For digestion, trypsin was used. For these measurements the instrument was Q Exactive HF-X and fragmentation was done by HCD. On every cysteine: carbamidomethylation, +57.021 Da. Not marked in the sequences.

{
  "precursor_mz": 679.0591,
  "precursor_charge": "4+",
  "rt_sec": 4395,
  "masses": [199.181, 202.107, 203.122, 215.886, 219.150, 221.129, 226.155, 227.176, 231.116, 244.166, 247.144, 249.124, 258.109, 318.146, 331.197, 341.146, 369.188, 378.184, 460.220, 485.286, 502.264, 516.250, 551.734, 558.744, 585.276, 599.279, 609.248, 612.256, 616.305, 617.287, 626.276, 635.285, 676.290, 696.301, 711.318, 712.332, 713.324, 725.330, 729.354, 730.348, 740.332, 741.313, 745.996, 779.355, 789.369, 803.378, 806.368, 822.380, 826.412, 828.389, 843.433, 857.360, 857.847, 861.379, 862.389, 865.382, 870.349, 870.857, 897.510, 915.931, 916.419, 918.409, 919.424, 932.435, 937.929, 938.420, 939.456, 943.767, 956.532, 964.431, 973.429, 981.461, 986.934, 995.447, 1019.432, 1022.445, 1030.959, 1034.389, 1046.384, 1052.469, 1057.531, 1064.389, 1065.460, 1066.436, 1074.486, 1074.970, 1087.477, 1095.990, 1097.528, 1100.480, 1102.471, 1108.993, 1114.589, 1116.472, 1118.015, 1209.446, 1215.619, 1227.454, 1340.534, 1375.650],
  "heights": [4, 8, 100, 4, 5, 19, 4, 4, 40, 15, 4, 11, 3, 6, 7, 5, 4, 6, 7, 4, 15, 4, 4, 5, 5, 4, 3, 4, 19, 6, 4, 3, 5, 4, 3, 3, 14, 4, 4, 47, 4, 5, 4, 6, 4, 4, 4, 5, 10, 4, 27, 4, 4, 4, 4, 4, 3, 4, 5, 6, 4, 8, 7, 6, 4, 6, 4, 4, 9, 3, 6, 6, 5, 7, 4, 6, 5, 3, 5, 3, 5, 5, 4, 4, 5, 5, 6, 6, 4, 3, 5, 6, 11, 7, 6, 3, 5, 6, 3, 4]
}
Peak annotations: 244.17 (y2 +PK); 331.20 (y3 +S); 502.26 (y5 +GN); 616.31 (y6 +N); 730.35 (y7 +N); 843.43 (y8 +L); 956.53 (y9 +L); 1114.59 (y11 +GT); 1215.62 (y12 +T); 1375.65 (y13 +C); 826.41 (y15++ +YI); 995.45 (y19++); 1030.96 (y20++ +A); 1074.49 (y21++ +S); 1118.02 (y22++ +S); 231.12 (b2 +MV); 378.18 (b3 +F); 226.16 (y2-H2O); 599.28 (y6-NH3); 712.33 (y7-H2O); 713.32 (y7-NH3); 986.93 (y19-NH3++); 1022.45 (y20-NH3++); 1108.99 (y22-H2O++); 635.29 (b6-H2O); 203.12 (a2); 199.18 (internal-LL-CO); 219.15 (internal-VF-CO); 221.13 (internal-FT-CO); 227.18 (internal-LL); 247.14 (internal-VF); 249.12 (internal-FT)
Peptide call: MVFTSSADGGSYICTGTLLNNGNSPK plus a sodium ion in place of a proton (+21.982 Da), site not determined
Probability correct: 0.90
Next best: none
Neutral mass: 2712.207 Da